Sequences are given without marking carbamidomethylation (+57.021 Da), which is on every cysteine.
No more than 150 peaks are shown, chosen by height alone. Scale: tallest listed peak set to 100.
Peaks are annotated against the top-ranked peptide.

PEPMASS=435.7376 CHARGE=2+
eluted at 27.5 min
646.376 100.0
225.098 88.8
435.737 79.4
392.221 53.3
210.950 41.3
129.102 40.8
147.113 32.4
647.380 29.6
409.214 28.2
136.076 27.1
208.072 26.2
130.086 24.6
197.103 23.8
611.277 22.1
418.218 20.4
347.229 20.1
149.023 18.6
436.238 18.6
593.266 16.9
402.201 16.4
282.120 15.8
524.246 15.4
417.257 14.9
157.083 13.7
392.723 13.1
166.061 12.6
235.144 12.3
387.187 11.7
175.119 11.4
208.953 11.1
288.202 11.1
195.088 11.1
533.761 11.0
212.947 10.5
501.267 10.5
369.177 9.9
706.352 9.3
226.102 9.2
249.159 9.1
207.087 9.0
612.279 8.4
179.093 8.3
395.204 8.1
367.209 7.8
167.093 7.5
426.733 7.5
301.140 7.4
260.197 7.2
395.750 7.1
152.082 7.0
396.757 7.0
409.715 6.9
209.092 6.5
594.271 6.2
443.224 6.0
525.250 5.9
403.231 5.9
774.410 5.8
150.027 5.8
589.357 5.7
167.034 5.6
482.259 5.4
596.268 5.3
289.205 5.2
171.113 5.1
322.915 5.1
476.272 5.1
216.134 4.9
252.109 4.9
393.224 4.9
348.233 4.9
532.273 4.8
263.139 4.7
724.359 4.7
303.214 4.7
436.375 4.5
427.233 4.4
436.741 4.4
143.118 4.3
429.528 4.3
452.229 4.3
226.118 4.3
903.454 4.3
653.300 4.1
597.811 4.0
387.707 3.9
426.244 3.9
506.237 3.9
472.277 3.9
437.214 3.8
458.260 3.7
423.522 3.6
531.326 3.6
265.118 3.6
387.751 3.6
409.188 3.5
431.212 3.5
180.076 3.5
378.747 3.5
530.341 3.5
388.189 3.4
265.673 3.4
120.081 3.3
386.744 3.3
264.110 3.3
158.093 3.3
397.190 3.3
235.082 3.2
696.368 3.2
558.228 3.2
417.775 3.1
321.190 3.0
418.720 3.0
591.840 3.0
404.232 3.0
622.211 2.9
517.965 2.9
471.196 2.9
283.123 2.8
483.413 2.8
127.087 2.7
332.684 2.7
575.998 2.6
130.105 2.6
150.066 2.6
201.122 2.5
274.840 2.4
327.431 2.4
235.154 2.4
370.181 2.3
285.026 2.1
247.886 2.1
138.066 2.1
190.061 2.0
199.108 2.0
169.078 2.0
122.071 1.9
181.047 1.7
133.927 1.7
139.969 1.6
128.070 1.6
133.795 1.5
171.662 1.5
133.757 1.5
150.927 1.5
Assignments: y1 at 147.113; y2 at 260.197; y3 at 347.229; y4 at 476.272; y5 at 589.357; y6 at 646.376; y7(2+) at 392.221; b2 at 225.098; b3 at 282.120; b4 at 395.204; b5 at 524.246; b6 at 611.277; b7 at 724.359; y1-18 at 129.102; y1-17 at 130.086; y4-18 at 458.260; b2-18 at 207.087; b3-18 at 264.110; b5-18 at 506.237; b6-18 at 593.266; b7-18 at 706.352; a2 at 197.103; a4 at 367.209; a7 at 696.368; precursor-18(2+) at 426.733; precursor(2+) at 435.737; int. GI-28 at 143.118; int. HG-28 at 167.093; int. GI at 171.113; int. HG at 195.088; int. SI at 201.122; int. GIES at 387.187; int. HGIE at 437.214; y1-18+i at 130.105; b2+i at 226.102; b3+i at 283.123; y3+i at 348.233; int. GIES+i at 388.189; y7(2+)+i at 392.723; y7(2+)+2i at 393.224; precursor-18(2+)+i at 427.233; precursor(2+)+i at 436.238; precursor(2+)+2i at 436.741; b5+i at 525.250; b6-18+i at 594.271; b6+i at 612.279; y6+i at 647.380
Peptide call: SHGIESIK
P(correct): 99%
Runners-up: none in contention
Modifications: none | Elemental formula: C37H63N11O13 | Calculated monoisotopic mass: 869.4607 Da | Error: -0.0 ppm | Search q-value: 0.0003 | Residues whose order the peaks leave open: none

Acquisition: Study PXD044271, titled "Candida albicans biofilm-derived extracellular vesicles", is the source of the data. The sample was prepared from Candida albicans. Recorded for this sample: strain: SC5314; material: biofilm-derived extracellular vesicles; medium: RPMI 1640 with HEPES; time: 48 h biofilm growth. Proteolysis was carried out with trypsin. For these measurements the instrument was Q Exactive HF.